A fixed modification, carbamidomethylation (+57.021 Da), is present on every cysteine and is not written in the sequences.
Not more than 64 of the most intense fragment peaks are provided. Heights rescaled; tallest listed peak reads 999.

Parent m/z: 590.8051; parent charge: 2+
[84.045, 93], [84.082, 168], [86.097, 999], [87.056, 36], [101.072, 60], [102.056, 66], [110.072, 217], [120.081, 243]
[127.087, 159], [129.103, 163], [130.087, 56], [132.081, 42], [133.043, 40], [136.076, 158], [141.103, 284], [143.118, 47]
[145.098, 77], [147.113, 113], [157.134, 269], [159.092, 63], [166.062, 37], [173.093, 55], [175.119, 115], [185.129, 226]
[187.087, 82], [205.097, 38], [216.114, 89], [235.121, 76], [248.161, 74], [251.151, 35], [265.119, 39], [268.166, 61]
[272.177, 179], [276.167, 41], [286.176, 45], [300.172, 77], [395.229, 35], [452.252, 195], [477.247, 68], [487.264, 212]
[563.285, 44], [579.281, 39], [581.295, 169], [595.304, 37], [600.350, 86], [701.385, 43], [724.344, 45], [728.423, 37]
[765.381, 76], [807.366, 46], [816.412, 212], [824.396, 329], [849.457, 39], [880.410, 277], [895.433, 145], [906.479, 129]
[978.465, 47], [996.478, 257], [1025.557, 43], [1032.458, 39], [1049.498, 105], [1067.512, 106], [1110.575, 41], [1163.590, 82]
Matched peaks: -
Ranked matches: no reliable match
Measured neutral mass: 1179.596 Da

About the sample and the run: Species sampled: Enterobacter cloacae. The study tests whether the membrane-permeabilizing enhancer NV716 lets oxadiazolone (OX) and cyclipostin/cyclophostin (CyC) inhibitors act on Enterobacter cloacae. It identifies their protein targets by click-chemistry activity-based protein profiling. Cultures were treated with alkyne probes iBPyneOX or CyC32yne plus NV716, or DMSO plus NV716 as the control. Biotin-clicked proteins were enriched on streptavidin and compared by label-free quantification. Conditions of this sample: strain: ATCC 23355; material: cell lysate; extract: streptavidin enrichment of click-labelled proteins. Cleavage enzyme: trypsin. The mass spectrometer was Q Exactive Plus. These are deconvoluted peaks, so an ion of higher charge, the precursor included, can appear at its 1+ m/z.